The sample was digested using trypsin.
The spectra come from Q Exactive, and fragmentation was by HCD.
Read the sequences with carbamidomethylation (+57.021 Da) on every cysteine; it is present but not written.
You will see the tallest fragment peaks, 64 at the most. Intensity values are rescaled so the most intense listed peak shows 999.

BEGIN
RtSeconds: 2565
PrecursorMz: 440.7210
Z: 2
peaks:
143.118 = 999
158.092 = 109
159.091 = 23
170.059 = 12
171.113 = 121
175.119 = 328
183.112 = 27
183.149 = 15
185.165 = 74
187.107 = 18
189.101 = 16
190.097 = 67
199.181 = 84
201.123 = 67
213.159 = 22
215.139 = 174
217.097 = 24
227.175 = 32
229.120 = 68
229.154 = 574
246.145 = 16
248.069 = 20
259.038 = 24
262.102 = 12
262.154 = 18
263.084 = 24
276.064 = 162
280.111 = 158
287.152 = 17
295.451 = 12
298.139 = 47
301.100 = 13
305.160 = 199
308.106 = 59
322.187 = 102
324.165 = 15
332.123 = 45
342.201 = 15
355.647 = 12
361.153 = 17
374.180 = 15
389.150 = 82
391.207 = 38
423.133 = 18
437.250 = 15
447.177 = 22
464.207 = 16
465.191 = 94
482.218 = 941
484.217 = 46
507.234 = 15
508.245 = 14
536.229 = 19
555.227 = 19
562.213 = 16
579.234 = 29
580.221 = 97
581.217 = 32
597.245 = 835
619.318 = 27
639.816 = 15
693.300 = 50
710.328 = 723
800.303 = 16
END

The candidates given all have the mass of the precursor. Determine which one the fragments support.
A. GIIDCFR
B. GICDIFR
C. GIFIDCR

The answer is A, GIIDCFR.

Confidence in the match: secure, 99%
Explained peaks:
m/z 143.118: a(2)
m/z 482.218: y(3)
m/z 597.245: y(4)
m/z 710.328: y(5)
m/z 175.119: y(1)
m/z 305.160: y(2)-NH3
m/z 276.064: internal DC
m/z 280.111: internal CF-CO
m/z 171.113: b(2)
m/z 158.092: y(1)-NH3
m/z 322.187: y(2)
m/z 580.221: y(4)-NH3
m/z 465.191: y(3)-NH3
m/z 199.181: internal II-CO
m/z 389.150: internal IDC
m/z 229.120: internal ID
m/z 201.123: internal ID-CO
m/z 308.106: internal CF
m/z 693.300: y(5)-NH3
m/z 227.175: internal II
m/z 579.234: y(4)-H2O
m/z 248.069: internal DC-CO
m/z 423.133: internal DCF
m/z 464.207: y(3)-H2O
m/z 342.201: internal IID